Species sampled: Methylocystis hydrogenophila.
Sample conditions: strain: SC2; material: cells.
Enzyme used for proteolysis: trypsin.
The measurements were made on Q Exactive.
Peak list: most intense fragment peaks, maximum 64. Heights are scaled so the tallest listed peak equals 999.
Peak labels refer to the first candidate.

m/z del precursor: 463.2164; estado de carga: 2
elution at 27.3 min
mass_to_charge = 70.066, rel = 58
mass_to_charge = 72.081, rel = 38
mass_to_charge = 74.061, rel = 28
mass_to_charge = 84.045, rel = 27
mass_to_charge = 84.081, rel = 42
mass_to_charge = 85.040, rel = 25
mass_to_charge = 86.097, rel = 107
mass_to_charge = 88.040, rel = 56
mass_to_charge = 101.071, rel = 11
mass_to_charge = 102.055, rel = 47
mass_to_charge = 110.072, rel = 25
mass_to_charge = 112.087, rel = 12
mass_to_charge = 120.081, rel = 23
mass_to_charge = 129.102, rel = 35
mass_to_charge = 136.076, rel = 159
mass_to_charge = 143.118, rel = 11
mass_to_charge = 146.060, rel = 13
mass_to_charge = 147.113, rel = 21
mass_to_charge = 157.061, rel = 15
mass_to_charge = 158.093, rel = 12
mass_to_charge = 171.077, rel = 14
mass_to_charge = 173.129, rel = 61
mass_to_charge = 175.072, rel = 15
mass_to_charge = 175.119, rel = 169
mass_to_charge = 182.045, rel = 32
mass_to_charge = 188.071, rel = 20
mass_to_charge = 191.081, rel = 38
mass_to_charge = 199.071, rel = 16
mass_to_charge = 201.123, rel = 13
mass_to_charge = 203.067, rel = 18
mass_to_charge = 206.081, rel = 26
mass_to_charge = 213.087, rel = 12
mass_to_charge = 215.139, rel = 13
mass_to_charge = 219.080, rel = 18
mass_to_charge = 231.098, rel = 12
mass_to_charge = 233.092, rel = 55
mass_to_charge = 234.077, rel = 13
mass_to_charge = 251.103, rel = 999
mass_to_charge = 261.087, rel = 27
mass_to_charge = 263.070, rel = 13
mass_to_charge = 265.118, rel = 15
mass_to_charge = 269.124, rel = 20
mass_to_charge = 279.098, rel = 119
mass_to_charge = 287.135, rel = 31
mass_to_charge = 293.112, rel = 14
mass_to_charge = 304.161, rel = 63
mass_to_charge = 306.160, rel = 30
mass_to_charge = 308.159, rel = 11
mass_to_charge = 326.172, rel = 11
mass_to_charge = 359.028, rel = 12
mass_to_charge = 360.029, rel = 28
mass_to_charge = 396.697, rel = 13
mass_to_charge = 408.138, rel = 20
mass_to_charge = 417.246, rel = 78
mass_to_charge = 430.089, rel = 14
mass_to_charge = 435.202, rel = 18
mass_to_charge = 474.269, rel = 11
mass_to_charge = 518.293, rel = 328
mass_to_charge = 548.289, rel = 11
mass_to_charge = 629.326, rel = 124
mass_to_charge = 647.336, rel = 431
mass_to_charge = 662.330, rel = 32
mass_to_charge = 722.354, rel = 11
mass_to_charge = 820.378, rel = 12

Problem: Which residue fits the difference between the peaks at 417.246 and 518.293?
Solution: The match is threonine (T): gap 101.047, residue mass 101.048.

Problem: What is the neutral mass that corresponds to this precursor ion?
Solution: With 1.00728 as the proton mass, (m/z − 1.00728) × 2 = 924.418 Da.

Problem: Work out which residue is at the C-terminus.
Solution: It is arginine (R).

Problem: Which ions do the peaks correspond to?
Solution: a2 = 251.103 | y5 = 647.336 | y4 = 518.293 | y1 = 175.119 | immonium Y = 136.076 | y5-H2O = 629.326 | b2 = 279.098 | immonium L/I = 86.097 | y3 = 417.246 | y2 = 304.161 | a1 = 88.040 | immonium E = 102.055 | y2-NH3 = 287.135 | immonium T = 74.061 | immonium E-H2O = 84.045 | b2-H2O = 261.087 | b3 = 408.138 | internal-YE-CO = 265.118 | internal-YE = 293.112 | y6-H2O++ = 396.697 | internal-TI = 215.139 | internal-ET-H2O = 213.087 | y1-NH3 = 158.093 | internal-ET = 231.098 | immonium R-NH3 = 112.087

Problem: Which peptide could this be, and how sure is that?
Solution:
  DYETIER	very strong

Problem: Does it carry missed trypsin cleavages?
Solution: There are none.

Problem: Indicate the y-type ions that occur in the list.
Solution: y1, y2, y3, y4 and y5.

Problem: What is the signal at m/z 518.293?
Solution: m/z 518.293 represents y4, namely the last 4 residues (TIER), charge 1+.